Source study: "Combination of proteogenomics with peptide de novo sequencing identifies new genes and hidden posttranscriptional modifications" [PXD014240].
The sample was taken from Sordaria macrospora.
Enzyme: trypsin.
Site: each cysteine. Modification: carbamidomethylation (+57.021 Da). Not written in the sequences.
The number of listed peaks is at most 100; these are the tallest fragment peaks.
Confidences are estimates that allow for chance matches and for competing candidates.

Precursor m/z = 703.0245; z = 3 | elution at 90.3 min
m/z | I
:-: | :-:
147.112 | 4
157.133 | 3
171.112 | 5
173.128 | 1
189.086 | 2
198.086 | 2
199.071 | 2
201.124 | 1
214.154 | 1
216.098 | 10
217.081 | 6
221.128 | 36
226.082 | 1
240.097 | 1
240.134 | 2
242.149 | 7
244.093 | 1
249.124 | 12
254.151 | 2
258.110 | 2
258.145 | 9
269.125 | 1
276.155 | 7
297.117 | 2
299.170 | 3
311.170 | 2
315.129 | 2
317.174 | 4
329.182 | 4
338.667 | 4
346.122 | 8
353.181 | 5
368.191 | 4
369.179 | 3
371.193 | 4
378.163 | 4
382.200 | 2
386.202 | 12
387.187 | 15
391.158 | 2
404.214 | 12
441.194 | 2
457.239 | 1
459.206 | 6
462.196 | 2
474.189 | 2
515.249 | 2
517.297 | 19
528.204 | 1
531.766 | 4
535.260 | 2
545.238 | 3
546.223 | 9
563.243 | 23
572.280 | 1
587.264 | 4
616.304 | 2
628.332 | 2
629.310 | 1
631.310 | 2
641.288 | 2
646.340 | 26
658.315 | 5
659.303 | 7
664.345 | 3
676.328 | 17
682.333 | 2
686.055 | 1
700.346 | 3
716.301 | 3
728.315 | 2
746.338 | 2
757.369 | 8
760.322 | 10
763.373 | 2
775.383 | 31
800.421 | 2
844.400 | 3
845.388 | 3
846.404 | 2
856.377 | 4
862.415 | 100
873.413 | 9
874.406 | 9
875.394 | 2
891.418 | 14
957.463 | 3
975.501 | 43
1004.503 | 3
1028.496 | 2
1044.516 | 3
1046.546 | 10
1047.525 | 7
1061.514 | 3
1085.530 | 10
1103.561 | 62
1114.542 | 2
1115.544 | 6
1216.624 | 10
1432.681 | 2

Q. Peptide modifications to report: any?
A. No, nothing to report.

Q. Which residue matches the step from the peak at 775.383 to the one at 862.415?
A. It works out to 87.032, which fits serine (S) (residue mass 87.032).

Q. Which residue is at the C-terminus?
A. The residue is lysine (K).

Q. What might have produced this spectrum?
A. TFENALSQLGALSEELQEK
Estimated confidence: firm
Runners-up: none found

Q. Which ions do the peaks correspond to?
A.
mz,ion
147.112,y1
171.112,internal LG
173.128,internal LS-28
189.086,internal SE-28
198.086,internal SQ-18
199.071,internal SE-18
201.124,internal LS
214.154,internal QL-28
216.098,internal SQ
217.081,internal SE
221.128,a2
226.082,internal EN-18
240.097,internal QE-18
242.149,internal QL
244.093,internal EN
249.124,b2
258.110,internal QE
258.145,y2-18
276.155,y2
297.117,internal ENA-18
299.170,internal NAL
311.170,internal LSQ-18
315.129,internal ENA
329.182,internal LSQ
346.122,internal SEE
353.181,internal ELQ-18
371.193,internal ELQ
378.163,b3
386.202,y3-18
387.187,y3-17
391.158,internal FEN
404.214,y3
459.206,internal LSEE
462.196,internal FENA
517.297,y4
545.238,b5-18
546.223,b5-17
563.243,b5
628.332,y5-18
629.310,y5-17
646.340,y5
658.315,b6-18
659.303,b6-17
664.345,y12-17^2+
676.328,b6
746.338,b7-17
757.369,y6-18
775.383,y6
844.400,y7-18
845.388,y7-17
862.415,y7
873.413,b8-18
891.418,b8
975.501,y8
1004.503,b9
1046.546,y9
1061.514,b10
1103.561,y10
1114.542,b11-18
1115.544,b11-17

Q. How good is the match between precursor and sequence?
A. Calculated m/z 703.0233 implies an error of +1.7 ppm.

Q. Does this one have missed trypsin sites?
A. None were missed.